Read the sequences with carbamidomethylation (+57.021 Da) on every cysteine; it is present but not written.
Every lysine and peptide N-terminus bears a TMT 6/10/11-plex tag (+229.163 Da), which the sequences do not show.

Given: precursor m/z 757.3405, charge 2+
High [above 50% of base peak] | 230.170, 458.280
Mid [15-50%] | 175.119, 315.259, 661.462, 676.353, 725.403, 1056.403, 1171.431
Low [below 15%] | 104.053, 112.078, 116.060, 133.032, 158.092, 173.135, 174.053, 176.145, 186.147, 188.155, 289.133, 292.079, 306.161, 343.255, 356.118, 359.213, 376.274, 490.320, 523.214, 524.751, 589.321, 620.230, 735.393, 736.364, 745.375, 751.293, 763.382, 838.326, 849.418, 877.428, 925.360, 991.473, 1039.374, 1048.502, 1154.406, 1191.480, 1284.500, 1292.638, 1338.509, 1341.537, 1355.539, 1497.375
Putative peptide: IDMSSNNGCMR
Conf.: confident
Chemical formula: C55[13C]4H101N18[15N]O21S3
Precursor mass error: -1.4 ppm
Explained intensity: 76%
Backbone bonds with an ion: 10 of 10
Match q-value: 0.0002
Protein match: Bifunctional glutamate/proline--tRNA ligase (EPRS1, P07814)
Observed mass: 1512.666 Da
Order taken from the database: none
Peak identities: 104.053 (imm(M)), 158.092 (y1-NH3), 175.119 (y1), 230.170 (whole tag), 289.133 (y2-NH3), 292.079 (internal CM), 306.161 (y2), 315.259 (a1), 343.255 (b1), 458.280 (b2), 523.214 (y4), 589.321 (b3), 620.230 (y5-NH3), 676.353 (b4), 735.393 (a5), 745.375 (b5-H2O), 751.293 (y6), 763.382 (b5), 838.326 (y7), 877.428 (b6), 925.360 (y8), 991.473 (b7), 1039.374 (y9-NH3), 1048.502 (b8), 1056.403 (y9), 1154.406 (y10-NH3), 1171.431 (y10), 1191.480 (b9-NH3)

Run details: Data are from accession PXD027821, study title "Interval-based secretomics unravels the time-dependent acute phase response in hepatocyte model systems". This sample is of Homo sapiens origin. The sample: material: secretome (cell culture supernatant). Protease for the digest: trypsin. Spectra were acquired on Q Exactive.